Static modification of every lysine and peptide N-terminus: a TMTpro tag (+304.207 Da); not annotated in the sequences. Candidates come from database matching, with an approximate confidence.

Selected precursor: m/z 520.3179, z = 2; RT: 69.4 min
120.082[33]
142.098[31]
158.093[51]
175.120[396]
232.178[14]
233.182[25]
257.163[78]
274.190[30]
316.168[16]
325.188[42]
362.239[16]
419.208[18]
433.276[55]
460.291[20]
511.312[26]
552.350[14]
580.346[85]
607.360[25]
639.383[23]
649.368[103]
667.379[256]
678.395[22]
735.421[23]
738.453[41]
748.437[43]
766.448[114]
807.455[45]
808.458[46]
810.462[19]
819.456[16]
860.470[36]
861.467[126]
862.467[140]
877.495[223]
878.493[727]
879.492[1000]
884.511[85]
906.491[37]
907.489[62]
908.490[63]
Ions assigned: 120.082: F immonium, 158.093: y1-NH3, 175.120: y1, 257.163: y2-NH3, 274.190: y2, 362.239: b1, 433.276: b2, 460.291: y4, 511.312: parent-H2O(2+), 552.350: a3, 580.346: b3, 607.360: y5, 639.383: a4, 649.368: b4-H2O, 667.379: b4, 678.395: y6, 738.453: a5, 748.437: b5-H2O, 766.448: b5
First choice: GAFSVVR
Match confidence: near certain
Not ruled out: none
Mods: only the fixed ones
Explained intensity: 34%
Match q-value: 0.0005
Precursor neutral mass: 1038.621 Da

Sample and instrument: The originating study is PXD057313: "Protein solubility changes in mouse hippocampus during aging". Organism: Mus musculus. Sample details: run type: fraction series; material: hippocampus; fraction: 6. Proteins were cut into peptides with trypsin. MS instrument: Orbitrap Exploris 480 | fragmentation: HCD.